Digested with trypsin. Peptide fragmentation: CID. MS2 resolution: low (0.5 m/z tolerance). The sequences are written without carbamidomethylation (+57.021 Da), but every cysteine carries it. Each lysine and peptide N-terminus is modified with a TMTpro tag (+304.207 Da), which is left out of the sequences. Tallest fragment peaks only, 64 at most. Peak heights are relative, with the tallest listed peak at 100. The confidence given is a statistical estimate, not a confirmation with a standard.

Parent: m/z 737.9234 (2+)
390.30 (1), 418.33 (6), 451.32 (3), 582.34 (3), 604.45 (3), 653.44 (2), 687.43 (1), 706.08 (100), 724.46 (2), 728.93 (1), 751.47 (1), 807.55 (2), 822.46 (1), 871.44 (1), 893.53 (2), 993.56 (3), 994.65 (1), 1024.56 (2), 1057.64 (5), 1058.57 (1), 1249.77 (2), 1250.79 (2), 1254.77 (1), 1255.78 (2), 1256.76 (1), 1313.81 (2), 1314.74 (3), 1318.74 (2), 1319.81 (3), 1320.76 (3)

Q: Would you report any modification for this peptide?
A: Yes (oxidation on M3).

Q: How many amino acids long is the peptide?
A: It has 7 residues.

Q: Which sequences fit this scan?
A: LWM(+15.99)AAMK, probability 99%

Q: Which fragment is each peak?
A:
mz,ion
418.33,b(1)
1057.64,y(6)
451.32,y(1)
604.45,b(2)
582.34,y(2)
893.53,b(5)
1024.56,b(6)
724.46,y(4)
653.44,y(3)
822.46,b(4)
390.30,a(1)
1058.57,y(6) isotope
751.47,b(3)

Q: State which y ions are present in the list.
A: y1, y2, y3, y4 and y6.

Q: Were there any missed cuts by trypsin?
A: There are none.

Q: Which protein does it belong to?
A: Glutathione S-transferase omega-1 (GSTO1, P78417), residues 201 to 207.